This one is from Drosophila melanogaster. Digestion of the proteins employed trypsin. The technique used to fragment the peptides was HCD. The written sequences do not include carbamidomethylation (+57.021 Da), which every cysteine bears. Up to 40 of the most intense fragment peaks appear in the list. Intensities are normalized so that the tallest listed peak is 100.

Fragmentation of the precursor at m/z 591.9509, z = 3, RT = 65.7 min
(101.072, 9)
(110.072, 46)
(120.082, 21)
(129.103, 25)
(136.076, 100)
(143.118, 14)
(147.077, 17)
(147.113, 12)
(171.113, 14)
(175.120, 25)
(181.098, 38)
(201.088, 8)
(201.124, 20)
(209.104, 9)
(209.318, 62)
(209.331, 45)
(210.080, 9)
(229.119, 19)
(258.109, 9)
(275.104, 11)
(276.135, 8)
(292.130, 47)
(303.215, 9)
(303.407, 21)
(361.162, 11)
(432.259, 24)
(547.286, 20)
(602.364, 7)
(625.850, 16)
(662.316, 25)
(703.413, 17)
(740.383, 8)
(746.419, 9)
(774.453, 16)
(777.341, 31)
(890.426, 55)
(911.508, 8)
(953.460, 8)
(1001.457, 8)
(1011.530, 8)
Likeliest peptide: M(+15.99)M(+15.99)NDPLEHATGIEKR
Match confidence: 0.99
Mods: oxidation on M1 and oxidation on M2
Elemental formula: C72H120N22O26S2
Calculated mass: 1772.8186 Da
Error: +6.9 ppm
Intensity explained: 20%
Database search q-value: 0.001
Protein match: RH49324p (COX5B, Q86NN8)
Protein's organism: Drosophila melanogaster
Stretches of unproven order: N3-D4, P5-E7, G11-I12
Peak assignments:
- 110.072: H immonium
- 175.120: y1
- 432.259: y3
- 703.413: y6
- 774.453: y7
- 625.850: y11++
- 303.215: y2
- 911.508: y8
- 740.383: y13++
- 602.364: y5